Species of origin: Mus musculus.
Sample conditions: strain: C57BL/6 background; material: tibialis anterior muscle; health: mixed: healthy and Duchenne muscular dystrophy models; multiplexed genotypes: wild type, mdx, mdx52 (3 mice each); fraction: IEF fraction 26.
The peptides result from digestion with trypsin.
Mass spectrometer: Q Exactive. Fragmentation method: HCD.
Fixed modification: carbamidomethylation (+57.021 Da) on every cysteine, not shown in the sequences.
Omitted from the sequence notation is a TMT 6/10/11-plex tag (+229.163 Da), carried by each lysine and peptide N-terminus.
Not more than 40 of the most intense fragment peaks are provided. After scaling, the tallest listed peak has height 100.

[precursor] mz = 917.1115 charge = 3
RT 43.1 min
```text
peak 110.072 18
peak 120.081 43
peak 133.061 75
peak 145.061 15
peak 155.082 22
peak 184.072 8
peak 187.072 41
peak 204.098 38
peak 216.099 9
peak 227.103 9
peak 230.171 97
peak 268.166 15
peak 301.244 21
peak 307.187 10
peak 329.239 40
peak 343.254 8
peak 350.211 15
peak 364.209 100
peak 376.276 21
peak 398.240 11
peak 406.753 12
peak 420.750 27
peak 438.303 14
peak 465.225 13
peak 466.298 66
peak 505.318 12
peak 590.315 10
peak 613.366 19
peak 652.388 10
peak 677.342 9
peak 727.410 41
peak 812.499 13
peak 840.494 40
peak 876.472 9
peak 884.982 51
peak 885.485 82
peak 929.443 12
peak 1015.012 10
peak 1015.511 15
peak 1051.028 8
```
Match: VHFNLPEDDKDMEASSGSGAAN
Probability: 90%
Chemical formula: C110[13C]8H183N29[15N]2O42S; Calculated mass: 2748.3067 Da; Mass error: +2.2 ppm; Matched intensity: 71%; Cleavages seen: 8 of 21; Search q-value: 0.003; Measured neutral mass: 2748.313 Da; Termini: one end was not made by the enzyme
What each peak is:
- y1, 133.06
- y2, 204.10
- b1, 329.24
- b2, 466.30
- b3, 613.37
- b3^2+, 307.19
- b4, 727.41
- b4^2+, 364.21
- b5, 840.49
- b5^2+, 420.75
- b13^2+, 1015.01
- y2-NH3, 187.07
- a1, 301.24
- a2, 438.30
- a5, 812.50
- internal SG, 145.06
- internal SGA, 216.10
- internal PE, 227.10
- internal PEDDKD, 929.44
- imm(H), 110.07
- imm(F), 120.08
- cleaved tag, 230.17
- b13^2+ isotope, 1015.51